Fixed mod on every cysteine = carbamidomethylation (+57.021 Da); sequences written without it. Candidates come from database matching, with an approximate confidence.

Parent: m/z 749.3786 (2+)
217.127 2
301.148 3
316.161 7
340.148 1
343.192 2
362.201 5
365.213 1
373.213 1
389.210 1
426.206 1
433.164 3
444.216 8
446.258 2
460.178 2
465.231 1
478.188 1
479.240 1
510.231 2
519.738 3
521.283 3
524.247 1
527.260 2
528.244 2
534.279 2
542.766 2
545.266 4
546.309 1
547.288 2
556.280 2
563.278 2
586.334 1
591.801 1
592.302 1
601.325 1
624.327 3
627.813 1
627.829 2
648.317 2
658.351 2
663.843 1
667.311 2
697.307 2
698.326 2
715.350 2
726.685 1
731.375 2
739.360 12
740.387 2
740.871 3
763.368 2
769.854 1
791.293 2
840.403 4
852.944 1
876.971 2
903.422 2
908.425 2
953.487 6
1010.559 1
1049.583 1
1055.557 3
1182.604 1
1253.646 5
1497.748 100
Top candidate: PFAQTITDYVSAGK
Certainty: 0.99
Calculated monoisotopic mass: 1496.7511 Da | Precursor mass error: -5.6 ppm | Share of listed intensity explained: 70% | Bonds covered: 8 of 13 | Observed mass: 1496.743 Da | Cleavage: one end was not made by the enzyme
Fragment ions: 301.148 AQT internal | 316.161 b3 | 362.201 y4 | 426.206 b4-18 | 444.216 b4 | 527.260 b5-18 | 528.244 b5-17 | 545.266 b5 | 591.801 y11^2 | 592.302 y11^2 iso1 | 624.327 y6 | 658.351 b6 | 739.360 y7 | 740.387 p-18^2 | 740.871 p-17^2 | 840.403 y8 | 953.487 y9 | 1182.604 y11 | 1253.646 y12 | 1497.748 p

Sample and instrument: Enzyme: trypsin.